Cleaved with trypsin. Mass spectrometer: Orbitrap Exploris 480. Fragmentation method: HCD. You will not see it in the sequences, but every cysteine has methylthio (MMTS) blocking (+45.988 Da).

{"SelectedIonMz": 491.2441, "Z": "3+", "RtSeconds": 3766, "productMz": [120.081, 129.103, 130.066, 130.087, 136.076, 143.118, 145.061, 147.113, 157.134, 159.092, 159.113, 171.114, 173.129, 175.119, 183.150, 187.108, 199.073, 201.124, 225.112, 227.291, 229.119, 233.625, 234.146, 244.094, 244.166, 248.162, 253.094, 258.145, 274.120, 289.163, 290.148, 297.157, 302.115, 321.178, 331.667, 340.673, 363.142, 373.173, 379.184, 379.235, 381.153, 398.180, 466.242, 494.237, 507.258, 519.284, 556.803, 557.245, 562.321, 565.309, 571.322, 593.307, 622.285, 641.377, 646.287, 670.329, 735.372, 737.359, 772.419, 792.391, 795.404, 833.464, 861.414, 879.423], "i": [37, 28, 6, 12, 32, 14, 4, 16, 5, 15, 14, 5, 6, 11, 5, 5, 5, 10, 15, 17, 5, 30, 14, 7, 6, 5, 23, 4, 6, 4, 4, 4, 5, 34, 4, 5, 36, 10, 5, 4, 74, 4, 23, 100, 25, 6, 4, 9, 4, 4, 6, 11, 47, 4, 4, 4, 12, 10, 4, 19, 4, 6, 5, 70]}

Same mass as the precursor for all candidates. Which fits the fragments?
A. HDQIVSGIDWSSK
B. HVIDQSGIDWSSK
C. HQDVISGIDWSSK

A

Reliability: almost certain
Peaks accounted for: 129.103 y1-18 | 130.087 y1-17 | 143.118 int GI-28 | 145.061 int SG | 147.113 y1 | 159.092 Imm-W | 159.113 int VS-28 | 171.114 int GI | 187.108 int VS | 201.124 int ID-28 | 229.119 int ID | 234.146 y2 | 244.094 int DQ | 253.094 b2 | 258.145 int SGI | 274.120 int WS | 297.157 b5^2+ | 302.115 int DW | 321.178 y3 | 331.667 b6-18^2+ | 340.673 b6^2+ | 363.142 b3-18 | 373.173 int SGID | 381.153 b3 | 466.242 a4 | 494.237 b4 | 507.258 y4 | 565.309 a5 | 593.307 b5 | 622.285 y5 | 735.372 y6 | 737.359 b7 | 792.391 y7 | 861.414 y8-18 | 879.423 y8